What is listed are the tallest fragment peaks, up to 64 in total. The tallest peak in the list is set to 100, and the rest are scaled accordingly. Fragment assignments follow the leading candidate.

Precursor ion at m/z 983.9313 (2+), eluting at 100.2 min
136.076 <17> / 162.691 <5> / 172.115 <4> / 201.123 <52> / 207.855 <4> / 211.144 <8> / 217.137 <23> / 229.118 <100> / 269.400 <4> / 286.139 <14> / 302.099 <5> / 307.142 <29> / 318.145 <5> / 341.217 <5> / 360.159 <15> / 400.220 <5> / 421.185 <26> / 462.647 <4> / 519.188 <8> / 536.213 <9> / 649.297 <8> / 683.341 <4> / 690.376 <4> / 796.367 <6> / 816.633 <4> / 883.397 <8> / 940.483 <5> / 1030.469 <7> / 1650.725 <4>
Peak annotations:
| m/z | ion |
|---|---|
| 307.142 | y2 +C(+57.02)K |
| 421.185 | y3 +N |
| 536.213 | y4 +D |
| 649.297 | y5 +L |
| 796.367 | y6 +F |
| 883.397 | y7 +S |
| 1030.469 | y8 +F |
| 229.118 | b2 +VE |
| 360.159 | b3 +M |
| 519.188 | y4-NH3 |
| 201.123 | a2 |
| 286.139 | internal IGD |
| 302.099 | internal GDE |
| 136.076 | imm. Y |
Sequences that fit:
1. VEMIGDEYFSFLDNC(+57.02)K (prob. 99%)
Modified residues: carbamidomethylation on C15 | Chemical formula: C87H127N19O29S2 | Monoisotopic mass: 1965.8489 Da | Precursor error: -0.4 ppm | Bond coverage: 9 of 15 | Measured neutral mass: 1965.848 Da | Order not shown by the fragments: V1-E2, I4-Y8, C15-K16

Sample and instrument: Material from Saccharomyces cerevisiae was analysed. Conditions of this sample: medium: YPD. Digest: trypsin. Measurements were performed with Q Exactive HF as the instrument.